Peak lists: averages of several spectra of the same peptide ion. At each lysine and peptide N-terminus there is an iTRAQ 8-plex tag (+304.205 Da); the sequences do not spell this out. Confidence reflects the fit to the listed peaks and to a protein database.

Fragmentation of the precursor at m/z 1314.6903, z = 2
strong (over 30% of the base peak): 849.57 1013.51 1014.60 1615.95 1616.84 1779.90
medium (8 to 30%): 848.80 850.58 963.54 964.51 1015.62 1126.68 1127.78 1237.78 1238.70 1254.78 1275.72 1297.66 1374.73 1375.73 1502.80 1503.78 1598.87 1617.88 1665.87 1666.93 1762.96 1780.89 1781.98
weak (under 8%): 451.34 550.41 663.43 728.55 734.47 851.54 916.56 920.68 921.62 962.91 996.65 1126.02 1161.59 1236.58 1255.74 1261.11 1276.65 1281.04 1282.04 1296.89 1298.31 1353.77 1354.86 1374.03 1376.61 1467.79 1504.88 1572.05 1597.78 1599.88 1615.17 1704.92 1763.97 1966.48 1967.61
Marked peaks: 451.34 y1; 550.41 b2; 663.43 b3; 728.55 y3; 734.47 b4; 849.57 b5; 850.58 b5 13C; 916.56 y5; 963.54 b6; 964.51 b6 13C; 996.65 y6-NH3; 1013.51 y6; 1014.60 y6 13C; 1126.68 y7; 1127.78 y7 13C; 1161.59 b8; 1237.78 y8-NH3; 1238.70 y8-NH3 13C; 1254.78 y8; 1255.74 y8 13C; 1275.72 b9; 1276.65 b9 13C; 1353.77 y9; 1354.86 y9 13C; 1374.73 b10; 1375.73 b10 13C; 1467.79 y10; 1502.80 b11; 1503.78 b11 13C; 1597.78 b12-H2O; 1598.87 b12-NH3; 1599.88 b12-NH3 13C; 1615.95 b12; 1616.84 b12 13C; 1665.87 y12; 1666.93 y12 13C; 1762.96 y13-NH3; 1763.97 y13-NH3 13C; 1779.90 y13; 1780.89 y13 13C
Likeliest peptide: MNIADNPTNVQLPGMYNK
Conf.: almost certain
Other candidates: none
Mods: only the fixed ones | Chemical formula: C100[13C]14H186N30[15N]2O34S2 | Theoretical neutral mass: 2627.3661 Da | Matched intensity: 83% | Bond coverage: 13 of 17

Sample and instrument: Source organism: Arabidopsis thaliana. MS/MS fragmentation: CID. Expect fragment mass errors of up to 0.5 m/z.